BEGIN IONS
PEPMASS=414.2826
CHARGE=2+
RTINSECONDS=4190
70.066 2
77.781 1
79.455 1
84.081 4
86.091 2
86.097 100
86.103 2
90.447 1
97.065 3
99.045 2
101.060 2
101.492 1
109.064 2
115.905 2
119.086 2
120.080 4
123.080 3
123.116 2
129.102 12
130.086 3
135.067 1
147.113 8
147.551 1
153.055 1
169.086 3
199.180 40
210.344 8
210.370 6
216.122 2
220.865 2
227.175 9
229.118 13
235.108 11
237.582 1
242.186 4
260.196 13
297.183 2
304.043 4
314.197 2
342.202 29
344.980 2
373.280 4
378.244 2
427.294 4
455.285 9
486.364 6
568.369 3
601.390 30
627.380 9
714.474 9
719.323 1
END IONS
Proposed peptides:
  LLDLLIK - leaning, 75%
  ILDILLK - doubtful, 20%
The sequence fits with Ile and with Leu.
Precursor neutral mass: 826.551 Da
Marked peaks (best match): y1 +K at 147.113; y2 +I at 260.196; y3 +L at 373.280; y4 +L at 486.364; y5 +D at 601.390; y6 +L at 714.474; b2 +LL at 227.175; b3 +D at 342.202; b4 +L at 455.285; b5 +L at 568.369; y1-18 at 129.102; y1-17 at 130.086; y2-18 at 242.186; a2 at 199.180; a4 at 427.294; LD internal at 229.118; immonium K-17 at 84.081; immonium L/I at 86.097

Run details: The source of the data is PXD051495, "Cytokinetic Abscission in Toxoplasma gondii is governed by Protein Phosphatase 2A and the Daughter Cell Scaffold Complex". Organism(s): Toxoplasma gondii. The peptides result from digestion with trypsin. The instrument in this experiment was Q Exactive HF.